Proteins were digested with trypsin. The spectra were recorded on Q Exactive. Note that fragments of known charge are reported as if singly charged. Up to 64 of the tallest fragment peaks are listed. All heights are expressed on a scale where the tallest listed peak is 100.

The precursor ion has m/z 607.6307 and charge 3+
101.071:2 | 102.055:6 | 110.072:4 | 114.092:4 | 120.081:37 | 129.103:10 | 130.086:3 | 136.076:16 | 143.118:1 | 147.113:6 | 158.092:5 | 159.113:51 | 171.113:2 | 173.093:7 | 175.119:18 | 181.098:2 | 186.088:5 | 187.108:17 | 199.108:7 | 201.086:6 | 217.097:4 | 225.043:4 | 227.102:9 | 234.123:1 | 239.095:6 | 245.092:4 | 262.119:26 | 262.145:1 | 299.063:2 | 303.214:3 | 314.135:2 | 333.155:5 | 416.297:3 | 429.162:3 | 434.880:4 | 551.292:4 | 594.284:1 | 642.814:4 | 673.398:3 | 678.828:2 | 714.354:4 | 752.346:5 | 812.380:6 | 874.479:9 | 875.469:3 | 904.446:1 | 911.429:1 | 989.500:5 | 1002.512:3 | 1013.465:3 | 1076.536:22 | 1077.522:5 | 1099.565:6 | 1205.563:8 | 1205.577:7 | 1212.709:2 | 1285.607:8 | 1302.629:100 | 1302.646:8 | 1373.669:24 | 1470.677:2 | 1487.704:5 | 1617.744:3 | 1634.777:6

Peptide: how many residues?
A total of 16 residues.

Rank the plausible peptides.
SVFNAPESDSNQELKR, probability 0.99

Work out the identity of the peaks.
1302.629 y11, 159.113 a2, 120.081 immonium F, 262.119 int FN, 1373.669 y12, 1076.536 y9, 175.119 y1, 187.108 b2, 874.479 y7, 227.102 int PE, 1285.607 y11-NH3, 199.108 int PE-CO, 1205.577 y10, 1634.777 y14, 102.055 immonium E, 333.155 int FNA, 989.500 y8, 186.088 int NA, 1487.704 y13, 158.092 y1-NH3, 642.814 y11-H2O^2+, 303.214 y2, 416.297 y3, 673.398 y5, 1617.744 y14-NH3, 429.162 int PESD, 1470.677 y13-NH3, 314.135 int PES, 101.071 immonium Q, 678.828 y12-NH3^2+, 234.123 int FN-CO, 594.284 y10-H2O^2+

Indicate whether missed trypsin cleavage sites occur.
Number missed: 1, directly after K15.

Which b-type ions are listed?
b2.

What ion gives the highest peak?
At m/z 1302.629: y11, corresponding to the last 11 residues (PESDSNQELKR), charge 1+.

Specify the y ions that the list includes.
y1, y2, y3, y5, y7, y8, y9, y10, y11, y12, y13 and y14.